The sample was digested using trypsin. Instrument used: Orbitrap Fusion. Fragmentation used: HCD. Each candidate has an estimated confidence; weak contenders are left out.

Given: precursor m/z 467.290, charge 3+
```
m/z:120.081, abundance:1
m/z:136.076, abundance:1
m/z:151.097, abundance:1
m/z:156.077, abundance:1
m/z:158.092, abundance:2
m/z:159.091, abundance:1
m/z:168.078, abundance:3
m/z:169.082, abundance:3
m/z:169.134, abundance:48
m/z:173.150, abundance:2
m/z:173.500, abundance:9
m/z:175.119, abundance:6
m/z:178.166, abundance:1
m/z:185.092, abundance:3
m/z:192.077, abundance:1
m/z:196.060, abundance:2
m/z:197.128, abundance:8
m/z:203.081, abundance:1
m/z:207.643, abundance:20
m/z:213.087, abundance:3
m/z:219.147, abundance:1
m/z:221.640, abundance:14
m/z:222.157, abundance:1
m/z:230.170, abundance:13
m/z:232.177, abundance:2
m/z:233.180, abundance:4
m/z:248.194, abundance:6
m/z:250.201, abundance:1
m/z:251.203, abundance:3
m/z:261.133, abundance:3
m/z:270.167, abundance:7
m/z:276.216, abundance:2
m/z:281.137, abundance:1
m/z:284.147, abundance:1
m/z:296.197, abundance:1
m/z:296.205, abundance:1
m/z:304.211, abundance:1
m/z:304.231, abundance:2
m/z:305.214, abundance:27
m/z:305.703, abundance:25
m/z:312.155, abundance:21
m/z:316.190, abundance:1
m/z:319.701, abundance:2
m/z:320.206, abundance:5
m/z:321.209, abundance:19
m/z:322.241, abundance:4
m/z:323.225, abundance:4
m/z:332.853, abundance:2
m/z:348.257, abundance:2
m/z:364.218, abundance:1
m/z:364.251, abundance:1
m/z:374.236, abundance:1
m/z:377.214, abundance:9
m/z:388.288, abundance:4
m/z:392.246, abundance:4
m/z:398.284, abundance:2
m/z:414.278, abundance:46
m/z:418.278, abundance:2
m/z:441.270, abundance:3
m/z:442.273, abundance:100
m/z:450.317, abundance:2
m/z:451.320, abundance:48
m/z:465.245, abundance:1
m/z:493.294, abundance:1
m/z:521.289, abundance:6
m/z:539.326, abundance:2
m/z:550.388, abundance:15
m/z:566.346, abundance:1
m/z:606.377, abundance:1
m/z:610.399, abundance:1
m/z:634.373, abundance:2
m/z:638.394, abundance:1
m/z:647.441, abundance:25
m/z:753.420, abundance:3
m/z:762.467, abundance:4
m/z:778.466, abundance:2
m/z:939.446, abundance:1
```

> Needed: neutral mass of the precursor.
Taking the proton mass 1.00728 off the m/z and then multiplying by 3 gives 1398.848 Da.

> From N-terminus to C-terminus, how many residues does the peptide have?
7 amino acid residues.

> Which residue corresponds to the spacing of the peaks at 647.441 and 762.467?
Here the gap is 115.026, a match for aspartate (D) with its residue mass of 115.027.

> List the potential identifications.
(+304.21)-HPVDPVK(+304.21)
Confidence in the match: firm, 99%
Runners-up: none found

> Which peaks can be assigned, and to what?
442.27 b1+ | 169.13 PV-CO internal | 451.32 y1+ | 414.28 a1+ | 305.21 cleaved tag | 647.44 y3+ | 312.16 PVD internal | 550.39 y2+ | 221.64 b1++ | 377.21 b4++ | 197.13 PV internal | 270.17 b2++ | 762.47 y4+ | 753.42 b4+ | 185.09 DP-CO internal | 213.09 DP internal | 539.33 b2+ | 319.70 b3++ | 638.39 b3+ | 610.40 a3+

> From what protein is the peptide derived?
Splicing regulator ARVCF (Arvcf, B4F7F3), residues 370 to 376 (not unique: other genes encoding it, 1).

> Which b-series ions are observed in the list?
b1, b2, b3 and b4.

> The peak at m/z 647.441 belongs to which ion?
m/z 647.441: y3+, the last 3 residues (PVK), charge 1+.

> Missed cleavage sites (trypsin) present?
Count: 0.